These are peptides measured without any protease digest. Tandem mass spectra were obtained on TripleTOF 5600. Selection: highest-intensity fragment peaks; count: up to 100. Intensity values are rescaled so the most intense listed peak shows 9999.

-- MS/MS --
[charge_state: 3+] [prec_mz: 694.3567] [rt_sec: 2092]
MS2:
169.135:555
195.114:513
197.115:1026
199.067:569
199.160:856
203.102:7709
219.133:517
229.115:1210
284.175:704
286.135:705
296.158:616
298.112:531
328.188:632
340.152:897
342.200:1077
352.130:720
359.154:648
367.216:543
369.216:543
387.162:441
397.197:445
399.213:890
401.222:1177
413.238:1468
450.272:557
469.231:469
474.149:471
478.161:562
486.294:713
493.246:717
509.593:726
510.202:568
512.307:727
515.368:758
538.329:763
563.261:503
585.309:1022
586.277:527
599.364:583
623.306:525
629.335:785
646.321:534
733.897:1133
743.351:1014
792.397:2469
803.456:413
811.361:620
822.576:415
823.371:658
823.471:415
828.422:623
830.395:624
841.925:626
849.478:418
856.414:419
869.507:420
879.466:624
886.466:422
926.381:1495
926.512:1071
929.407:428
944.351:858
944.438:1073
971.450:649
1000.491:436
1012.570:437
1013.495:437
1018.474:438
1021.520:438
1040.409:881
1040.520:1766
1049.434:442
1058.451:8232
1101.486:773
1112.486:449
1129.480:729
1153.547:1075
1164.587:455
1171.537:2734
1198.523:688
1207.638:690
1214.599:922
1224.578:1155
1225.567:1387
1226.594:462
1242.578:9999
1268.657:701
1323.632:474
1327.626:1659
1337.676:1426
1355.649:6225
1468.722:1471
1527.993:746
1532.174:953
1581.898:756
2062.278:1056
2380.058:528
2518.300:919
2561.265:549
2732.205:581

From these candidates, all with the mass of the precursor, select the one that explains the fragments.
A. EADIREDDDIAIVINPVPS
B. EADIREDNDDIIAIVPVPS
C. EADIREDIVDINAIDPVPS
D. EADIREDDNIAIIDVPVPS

Pick D, EADIREDDNIAIIDVPVPS.

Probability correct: 0.99
Assigned peaks: 203.102: y2 | 284.175: y3-H2O | 298.112: b3-H2O | 328.188: internal IDV | 399.213: y4 | 413.238: internal AIID | 474.149: internal EDDN | 585.309: b5 | 586.277: b10^2 | 792.397: b14^2 | 811.361: b7-H2O | 841.925: b15^2 | 926.381: b8-H2O | 944.438: b8 | 1040.409: b9-H2O | 1058.451: b9 | 1153.547: b10-H2O | 1171.537: b10 | 1224.578: b11-H2O | 1225.567: b11-NH3 | 1242.578: b11 | 1337.676: b12-H2O | 1355.649: b12 | 1468.722: b13